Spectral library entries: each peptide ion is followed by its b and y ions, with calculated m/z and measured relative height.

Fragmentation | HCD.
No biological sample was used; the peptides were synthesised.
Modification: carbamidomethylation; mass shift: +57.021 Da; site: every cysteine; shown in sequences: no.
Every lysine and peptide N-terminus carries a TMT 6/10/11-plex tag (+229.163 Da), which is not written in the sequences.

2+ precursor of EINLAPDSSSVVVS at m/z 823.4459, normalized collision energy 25
(205.118,40) <y2>
(304.187,30) <y3>
(472.297,20) <b2>
(586.340,20) <b3>
(699.424,120) <b4>
(770.461,999) <b5>
(876.431,40) <y9>
(982.541,30) <b7>
(1069.573,30) <b8>
(1156.605,20) <b9>
(1243.637,40) <b10>
(1342.705,70) <b11>
(1441.774,30) <b12>

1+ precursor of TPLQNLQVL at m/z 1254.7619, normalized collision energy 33
(331.218,839) <b1>
(359.229,10) <y3>
(428.271,20) <b2>
(541.355,410) <b3>
(669.413,599) <b4>
(714.414,20) <y6>
(783.456,889) <b5>
(896.540,679) <b6>
(924.551,220) <y8>
(1024.599,999) <b7>
(1123.667,460) <b8>

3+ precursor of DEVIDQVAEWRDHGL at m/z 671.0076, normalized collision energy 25
(492.238,333) <y8^2>
(573.308,666) <b3>
(597.310,333) <y5>
(686.392,999) <b4>
(783.390,333) <y6>
(801.419,666) <b5>
(843.420,333) <b12^2>
(912.432,999) <y7>
(929.478,999) <b6>
(983.469,999) <y8>

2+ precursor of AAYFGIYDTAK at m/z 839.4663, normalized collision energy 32
(301.207,569) <b1>
(372.244,759) <b2>
(376.276,500) <y1>
(447.313,260) <y2>
(535.308,769) <b3>
(548.361,999) <y3>
(663.387,290) <y4>
(682.376,430) <b4>
(739.398,519) <b5>
(826.451,519) <y5>
(852.482,410) <b6>
(939.535,110) <y6>
(996.556,470) <y7>
(1015.545,140) <b7>
(1130.572,490) <b8>
(1143.625,330) <y8>
(1231.620,90) <b9>
(1302.657,80) <b10>
(1306.688,210) <y9>
(1377.725,190) <y10>

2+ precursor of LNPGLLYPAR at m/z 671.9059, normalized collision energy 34
(175.119,679) <y1>
(343.209,290) <y3>
(343.254,829) <b1>
(457.297,999) <b2>
(506.272,160) <y4>
(611.371,140) <b4>
(619.356,110) <y5>
(724.456,519) <b5>
(789.462,110) <y7>
(837.540,669) <b6>
(886.515,879) <y8>
(1000.557,999) <y9>
(1168.693,190) <b9>

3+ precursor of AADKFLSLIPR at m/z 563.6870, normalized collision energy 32
(175.119,200) <y1>
(272.172,220) <y2>
(301.207,80) <b1>
(372.244,40) <b2>
(385.256,30) <y3>
(422.768,110) <b4^2>
(423.266,30) <y7^2>
(487.271,539) <b3>
(496.302,170) <b5^2>
(498.340,40) <y4>
(552.845,250) <b6^2>
(585.372,140) <y5>
(596.361,460) <b7^2>
(601.895,999) <y8^2>
(652.903,869) <b8^2>
(659.408,100) <y9^2>
(694.927,200) <y10^2>
(698.456,70) <y6>
(709.445,829) <b9^2>
(757.971,180) <b10^2>
(845.524,50) <y7>

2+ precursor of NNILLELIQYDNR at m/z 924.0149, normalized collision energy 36
(175.119,196) <y1>
(289.162,999) <y2>
(344.213,255) <b1>
(404.189,59) <y3>
(458.256,490) <b2>
(567.252,59) <y4>
(571.340,450) <b3>
(684.424,431) <b4>
(695.311,78) <y5>
(797.508,274) <b5>
(808.395,78) <y6>
(921.479,196) <y7>
(926.551,490) <b6>
(1039.635,294) <b7>
(1050.521,157) <y8>
(1152.719,137) <b8>
(1163.605,235) <y9>
(1276.690,274) <y10>
(1280.778,59) <b9>
(1389.774,59) <y11>
(1503.817,78) <y12>
(1558.868,59) <b11>
(1672.911,39) <b12>